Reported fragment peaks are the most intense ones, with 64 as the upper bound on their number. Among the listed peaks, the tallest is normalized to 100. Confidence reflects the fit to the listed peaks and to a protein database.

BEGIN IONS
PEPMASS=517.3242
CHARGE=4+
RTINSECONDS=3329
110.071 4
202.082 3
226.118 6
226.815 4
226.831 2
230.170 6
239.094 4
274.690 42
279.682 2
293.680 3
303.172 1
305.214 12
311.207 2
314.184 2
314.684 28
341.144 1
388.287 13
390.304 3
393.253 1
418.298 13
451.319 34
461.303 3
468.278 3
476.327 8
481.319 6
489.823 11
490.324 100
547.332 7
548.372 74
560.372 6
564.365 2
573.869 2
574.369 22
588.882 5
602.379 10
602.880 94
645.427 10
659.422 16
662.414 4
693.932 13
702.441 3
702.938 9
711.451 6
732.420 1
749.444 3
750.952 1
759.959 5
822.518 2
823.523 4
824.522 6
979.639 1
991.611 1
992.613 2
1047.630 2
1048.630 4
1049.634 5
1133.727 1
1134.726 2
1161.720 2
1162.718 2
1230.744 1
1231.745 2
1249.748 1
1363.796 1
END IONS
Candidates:
1. (tmtpro)-IEK(tmtpro)PAGISNPK(tmtpro) - 0.99
Monoisotopic mass: 2065.2717 Da; Precursor mass error: -1.9 ppm
Annotated peaks:
m/z 490.324: b3++
m/z 602.880: b6++
m/z 548.372: y2
m/z 274.690: y2++
m/z 451.319: y1
m/z 574.369: b5++
m/z 659.422: b7++
m/z 418.298: b1
m/z 693.932: b8-H2O++
m/z 305.214: tag ion
m/z 702.938: b8++
m/z 226.118: PAG internal
m/z 481.319: b3-H2O++
m/z 759.959: b9++
m/z 662.414: y3
m/z 390.304: a1
m/z 749.444: y4
m/z 202.082: SN internal
m/z 750.952: b9-H2O++
m/z 732.420: y4-NH3
m/z 979.639: b3

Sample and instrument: Digestion of the proteins employed trypsin. Data were collected on Orbitrap Fusion Lumos.